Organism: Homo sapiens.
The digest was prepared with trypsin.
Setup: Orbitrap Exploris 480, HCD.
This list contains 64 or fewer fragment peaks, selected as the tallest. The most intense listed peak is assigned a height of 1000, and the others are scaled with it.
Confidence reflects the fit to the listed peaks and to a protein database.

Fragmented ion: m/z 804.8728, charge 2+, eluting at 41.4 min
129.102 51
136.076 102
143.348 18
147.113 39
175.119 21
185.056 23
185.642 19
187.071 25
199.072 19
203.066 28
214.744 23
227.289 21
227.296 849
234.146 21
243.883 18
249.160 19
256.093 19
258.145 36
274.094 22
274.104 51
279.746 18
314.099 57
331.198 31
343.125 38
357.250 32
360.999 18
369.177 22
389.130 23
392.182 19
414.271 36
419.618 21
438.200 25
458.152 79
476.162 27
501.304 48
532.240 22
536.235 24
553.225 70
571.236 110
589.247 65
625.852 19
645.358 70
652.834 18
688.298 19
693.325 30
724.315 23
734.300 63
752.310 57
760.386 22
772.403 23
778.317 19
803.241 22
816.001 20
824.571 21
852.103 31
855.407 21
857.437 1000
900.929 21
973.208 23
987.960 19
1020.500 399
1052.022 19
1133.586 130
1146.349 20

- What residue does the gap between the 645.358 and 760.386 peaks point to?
  A difference of 115.028 is observed; it matches aspartate (D), residue mass 115.027.

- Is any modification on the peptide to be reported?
  No modifications to list.

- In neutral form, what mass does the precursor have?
  1607.731 Da, obtained as 2 × (m/z − 1.00728).

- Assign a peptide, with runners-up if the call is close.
    DSEGSLYPDGSSGPLK (confidence 99%)

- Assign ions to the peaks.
  - y1-H2O, 129.102
- imm Y, 136.076
- y1, 147.113
- b2-H2O, 185.056
- EG internal, 187.071
- b2, 203.066
- SEG-H2O internal, 256.093
- GSL internal, 258.145
- SEG internal, 274.104
- b3-H2O, 314.099
- y3, 357.250
- b4, 389.130
- y4, 414.271
- b5-H2O, 458.152
- b5, 476.162
- y5, 501.304
- b6-H2O, 571.236
- b6, 589.247
- y7, 645.358
- a7, 724.315
- b7-H2O, 734.300
- b7, 752.310
- y8, 760.386
- y9, 857.437
- y10, 1020.500
- y11, 1133.586

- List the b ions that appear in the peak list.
  b2, b4, b5, b6 and b7.

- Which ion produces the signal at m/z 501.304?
  m/z 501.304: y5, the last 5 residues (SGPLK), charge 1+.

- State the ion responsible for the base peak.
  That peak, m/z 857.437, is y9: the last 9 residues (PDGSSGPLK), charge 1+.